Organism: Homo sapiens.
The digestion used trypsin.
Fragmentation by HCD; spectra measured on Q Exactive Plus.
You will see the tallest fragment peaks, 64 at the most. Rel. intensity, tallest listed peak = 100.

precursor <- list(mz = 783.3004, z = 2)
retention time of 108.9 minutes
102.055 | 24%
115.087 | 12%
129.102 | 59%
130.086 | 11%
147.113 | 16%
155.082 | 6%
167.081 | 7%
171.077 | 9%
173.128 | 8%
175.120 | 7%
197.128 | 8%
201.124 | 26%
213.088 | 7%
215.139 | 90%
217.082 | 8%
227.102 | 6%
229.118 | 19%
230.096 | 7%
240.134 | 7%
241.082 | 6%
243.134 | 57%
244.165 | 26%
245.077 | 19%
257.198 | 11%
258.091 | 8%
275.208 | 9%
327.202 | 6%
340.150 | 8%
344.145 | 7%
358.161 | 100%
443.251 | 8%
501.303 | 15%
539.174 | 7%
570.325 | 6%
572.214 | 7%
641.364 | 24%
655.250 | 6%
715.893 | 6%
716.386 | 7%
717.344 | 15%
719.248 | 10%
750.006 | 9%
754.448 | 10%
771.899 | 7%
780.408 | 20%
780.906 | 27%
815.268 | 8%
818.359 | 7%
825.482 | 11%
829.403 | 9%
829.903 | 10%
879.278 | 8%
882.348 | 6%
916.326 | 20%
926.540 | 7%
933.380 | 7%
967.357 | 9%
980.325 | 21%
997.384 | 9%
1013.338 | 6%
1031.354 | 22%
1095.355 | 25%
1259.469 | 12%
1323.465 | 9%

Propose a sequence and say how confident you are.
LEDLDTC[Carbamidomethyl]M[Oxidation]M[Oxidation]T[Phospho]PK
Reliability: 99%
Also possible: nothing close

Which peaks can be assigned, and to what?
- 102.055: imm. E
- 129.102: y1-18
- 130.086: y1-17
- 147.113: y1
- 201.124: int DL-28
- 215.139: a2
- 217.082: int DT
- 229.118: int DL
- 243.134: b2
- 244.165: y2
- 245.077: int ED
- 327.202: y3-98
- 340.150: b3-18
- 344.145: int DLD
- 358.161: b3
- 539.174: y8-18^2
- 572.214: y4
- 655.250: y5-64
- 719.248: y5
- 879.278: y6
- 882.348: y7-98
- 916.326: y7-64
- 980.325: y7
- 997.384: y8-98
- 1031.354: y8-64
- 1095.355: y8
- 1259.469: y10-64
- 1323.465: y10